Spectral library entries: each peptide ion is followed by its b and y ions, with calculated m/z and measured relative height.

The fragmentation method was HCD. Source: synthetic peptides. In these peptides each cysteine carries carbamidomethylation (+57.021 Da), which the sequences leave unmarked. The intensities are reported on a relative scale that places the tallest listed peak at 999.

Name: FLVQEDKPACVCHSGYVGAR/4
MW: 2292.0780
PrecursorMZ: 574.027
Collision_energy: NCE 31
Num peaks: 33
175.119 98 y1
246.156 22 y2
261.160 749 b2
303.178 119 y3
360.228 54 b3
402.246 87 y4
423.714 119 y8++
478.552 65 y13+++
488.287 22 b4
503.730 98 y9++
521.250 65 y14+++
553.264 33 y10++
559.593 43 y15+++
565.309 76 y5
602.607 141 y16+++
622.331 271 y6
633.279 195 y11++
645.293 423 y17+++
668.798 98 y12++
678.316 977 y18+++
709.363 423 y7
716.010 195 y19+++
717.324 999 y13++
781.372 195 y14++
838.885 195 y15++
846.422 206 y8
903.406 304 y16++
967.436 65 y17++
1006.452 130 y9
1105.521 22 y10
1265.551 22 y11
1336.589 11 y12
1433.641 33 y13

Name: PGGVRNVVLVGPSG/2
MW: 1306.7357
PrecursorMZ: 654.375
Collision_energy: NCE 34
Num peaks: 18
155.081 410 b2
163.071 110 y2
212.103 10 b3
260.124 999 y3
317.146 709 y4
340.696 210 b7++
390.230 290 b8++
416.214 130 y5
446.772 160 b9++
467.272 50 b5
529.298 30 y6
581.315 40 b6
680.384 140 b7
779.452 420 b8
892.536 749 b9
991.605 669 b10
1048.626 619 b11
1210.690 20 y13

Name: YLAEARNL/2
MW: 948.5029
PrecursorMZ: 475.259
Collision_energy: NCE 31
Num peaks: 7
277.155 140 b2
348.192 20 b3
402.246 20 y3
473.283 200 y4
602.326 170 y5
673.363 999 y6
786.447 160 y7

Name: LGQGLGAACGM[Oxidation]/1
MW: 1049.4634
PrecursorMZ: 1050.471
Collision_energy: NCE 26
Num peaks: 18
166.053 20 y1
223.075 80 y2
299.171 80 b3
356.193 90 b4
383.105 430 y3
454.142 390 y4
469.277 100 b5
525.180 280 y5
526.298 50 b6
582.201 999 y6
597.336 280 b7
668.373 490 b8
695.285 230 y7
752.307 649 y8
828.403 340 b9
880.365 220 y9
885.425 200 b10
937.387 130 y10